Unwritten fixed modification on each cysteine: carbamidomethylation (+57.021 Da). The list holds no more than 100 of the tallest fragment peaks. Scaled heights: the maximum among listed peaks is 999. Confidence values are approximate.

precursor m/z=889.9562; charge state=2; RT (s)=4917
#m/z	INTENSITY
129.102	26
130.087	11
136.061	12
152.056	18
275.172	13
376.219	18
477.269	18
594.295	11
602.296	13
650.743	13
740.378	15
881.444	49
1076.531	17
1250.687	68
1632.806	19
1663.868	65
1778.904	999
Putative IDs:
* DLANDGYRAVQVTTGAK, 99%
Chemical formula: C75H123N23O27 | Calculated monoisotopic mass: 1777.8959 Da | Matched intensity: 95% | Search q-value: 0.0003 | Neutral mass: 1777.898 Da | Residues whose order the peaks leave open: L2-A3, N4-D5, G6-Q11, G15-A16
Peak assignments:
| m/z | ion |
|---|---|
| 129.102 | y1-H2O |
| 130.087 | y1-NH3 |
| 275.172 | y3 |
| 376.219 | y4 |
| 477.269 | y5 |
| 602.296 | b11 2+ |
| 740.378 | y14 2+ |
| 881.444 | precursor-NH3 2+ |
| 1250.687 | y12 |
| 1632.806 | b16 |
| 1663.868 | y16 |
| 1778.904 | precursor |

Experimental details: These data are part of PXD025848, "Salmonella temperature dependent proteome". The sample was sourced from Salmonella enterica subsp. enterica serovar Typhimurium str. 14028S. Sample conditions: strain: 14028s (NCTC 12023); genotype: wild type; material: whole cell lysate; treatment: growth temperature 20 °C; medium: LB medium. The digestion used trypsin. Spectra were acquired on Q Exactive.